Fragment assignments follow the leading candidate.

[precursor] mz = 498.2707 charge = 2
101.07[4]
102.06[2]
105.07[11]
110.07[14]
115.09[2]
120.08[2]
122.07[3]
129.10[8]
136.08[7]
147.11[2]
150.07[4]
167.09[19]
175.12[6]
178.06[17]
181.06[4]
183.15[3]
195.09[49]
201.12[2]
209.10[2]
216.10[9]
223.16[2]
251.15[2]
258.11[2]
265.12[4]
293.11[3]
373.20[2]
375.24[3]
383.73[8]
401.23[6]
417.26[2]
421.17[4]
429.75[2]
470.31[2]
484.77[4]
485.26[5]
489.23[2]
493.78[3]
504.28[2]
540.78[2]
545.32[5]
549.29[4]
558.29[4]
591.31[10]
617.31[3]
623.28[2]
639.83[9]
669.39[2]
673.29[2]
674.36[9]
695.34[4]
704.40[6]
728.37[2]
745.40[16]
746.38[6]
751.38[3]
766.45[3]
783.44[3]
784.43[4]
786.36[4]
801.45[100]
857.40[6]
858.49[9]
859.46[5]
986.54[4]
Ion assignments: 175.12 -> y1 +R, 375.24 -> y3 +LS, 504.28 -> y4 +E, 591.31 -> y5 +S, 704.40 -> y6 +L, 801.45 -> y7 +P, 401.23 -> y7++, 195.09 -> b2 +GH, 783.44 -> y7-H2O, 784.43 -> y7-NH3, 167.09 -> a2, 201.12 -> internal LS, 102.06 -> immonium E, 110.07 -> immonium H
Plausible peptides: {"GHPLSELSR": 0.99}
Modified residues: none
Molecular formula: C42H70N14O14
Mass error: +7.3 ppm
Intensity explained: 50%
Bonds covered: 6 of 8
Protein match: Threonine--tRNA ligase (thrS, Q6M057)
Protein positions: 125-133
Species: Methanococcus maripaludis
Residues whose order the peaks leave open: G1-H2, L7-S8
Apparently also in the isolation window: SQYEQLAEQNRK/3 at m/z 498.59, with 147.11 -> y1, 216.10 -> b2, 545.32 -> y4, 674.36 -> y5, 745.40 -> y6, 858.49 -> y7, 986.54 -> y8

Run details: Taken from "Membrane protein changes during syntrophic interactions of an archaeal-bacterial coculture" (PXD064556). Species in the dataset: Nitratidesulfovibrio vulgaris str. Hildenborough and Methanococcus maripaludis S2. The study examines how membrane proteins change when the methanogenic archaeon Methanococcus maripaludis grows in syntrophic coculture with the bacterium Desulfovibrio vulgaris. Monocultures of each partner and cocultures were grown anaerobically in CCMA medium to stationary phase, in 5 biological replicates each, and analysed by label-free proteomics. Experimental condition: material: whole cells; medium: CCMA medium, anaerobic, 37 °C; time: stationary phase. Proteins were digested with trypsin. Acquisition: HCD on Orbitrap Exploris 480.